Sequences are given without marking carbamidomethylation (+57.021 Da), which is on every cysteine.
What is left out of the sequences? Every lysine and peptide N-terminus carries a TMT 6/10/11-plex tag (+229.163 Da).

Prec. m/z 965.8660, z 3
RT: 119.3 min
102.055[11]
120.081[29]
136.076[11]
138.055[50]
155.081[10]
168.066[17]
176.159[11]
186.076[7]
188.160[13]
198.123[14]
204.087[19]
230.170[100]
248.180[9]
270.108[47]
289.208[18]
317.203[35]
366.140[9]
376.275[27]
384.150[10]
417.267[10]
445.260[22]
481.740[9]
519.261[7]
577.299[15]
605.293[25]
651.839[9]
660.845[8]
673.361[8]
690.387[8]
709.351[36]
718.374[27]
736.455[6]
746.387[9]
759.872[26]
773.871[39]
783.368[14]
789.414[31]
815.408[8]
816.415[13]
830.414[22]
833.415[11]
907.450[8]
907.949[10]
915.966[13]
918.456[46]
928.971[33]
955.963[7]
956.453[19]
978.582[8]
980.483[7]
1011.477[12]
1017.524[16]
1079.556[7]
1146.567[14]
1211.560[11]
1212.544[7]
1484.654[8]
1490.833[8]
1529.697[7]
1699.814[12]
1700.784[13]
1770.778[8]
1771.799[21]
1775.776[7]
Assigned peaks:
| m/z | ion |
|---|---|
| 376.275 | y(1) +K |
| 736.455 | y(4) +FNV |
| 978.582 | y(6) +LE |
| 1490.833 | y(12) |
| 317.203 | b(1) +S |
| 519.261 | b(3) +SD |
| 746.387 | b(6) +GVA |
| 833.415 | b(7) +S |
| 980.483 | b(8) +F |
| 1079.556 | b(9) +V |
| 815.408 | b(7)-H2O |
| 289.208 | a(1) |
| 102.055 | E immonium |
| 120.081 | F immonium |
| 230.170 | tag ion |
Potential peptides:
- SSDGVASFVVNLPSGATVLEFNVK (confidence 90%)
Mods: only the fixed ones
Molecular formula: C125[13C]8H213N29[15N]2O40
Share of listed intensity explained: 26%
Bond coverage: 10 of 23
Precursor neutral mass: 2894.576 Da
Order not shown by the fragments: S2-D3, G4-A6, V10-L12, P13-V18, L19-E20, F21-V23

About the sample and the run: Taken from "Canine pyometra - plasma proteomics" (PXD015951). Sample organism: Canis lupus familiaris. Sample conditions: material: blood plasma. The protein sample was treated with trypsin for digestion. Note that the instrument was Q Exactive Plus.